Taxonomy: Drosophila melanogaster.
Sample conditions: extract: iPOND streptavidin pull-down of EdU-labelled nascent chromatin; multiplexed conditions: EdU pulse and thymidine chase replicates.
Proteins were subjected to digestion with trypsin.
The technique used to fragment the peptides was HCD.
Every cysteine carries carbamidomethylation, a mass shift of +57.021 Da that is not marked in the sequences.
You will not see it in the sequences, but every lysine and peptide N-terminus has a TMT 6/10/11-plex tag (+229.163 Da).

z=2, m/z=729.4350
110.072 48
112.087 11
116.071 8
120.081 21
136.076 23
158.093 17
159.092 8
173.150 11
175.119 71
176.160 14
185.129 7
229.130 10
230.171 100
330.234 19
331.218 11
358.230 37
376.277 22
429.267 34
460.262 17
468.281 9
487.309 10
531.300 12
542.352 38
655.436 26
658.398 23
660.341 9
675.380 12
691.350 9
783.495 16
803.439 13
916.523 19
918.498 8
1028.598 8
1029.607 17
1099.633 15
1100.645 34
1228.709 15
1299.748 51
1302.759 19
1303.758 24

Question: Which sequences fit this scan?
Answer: QALLQSTGALAR
How sure: confident

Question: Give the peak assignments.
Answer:
| m/z | ion |
|---|---|
| 175.12 | y1 +R |
| 675.38 | y7 |
| 803.44 | y8 +Q |
| 916.52 | y9 +L |
| 1029.61 | y10 +L |
| 1100.65 | y11 +A |
| 358.23 | b1 +Q |
| 429.27 | b2 +A |
| 542.35 | b3 +L |
| 655.44 | b4 +L |
| 783.50 | b5 +Q |
| 1028.60 | b8 +STG |
| 1099.63 | b9 +A |
| 158.09 | y1-NH3 |
| 229.13 | y2-NH3 |
| 330.23 | a1 |
| 185.13 | int(AL) |
| 112.09 | Imm-R-NH3 |
| 230.17 | cleaved tag |

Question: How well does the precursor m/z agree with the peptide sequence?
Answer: Computed m/z 729.4355, giving -0.7 ppm error.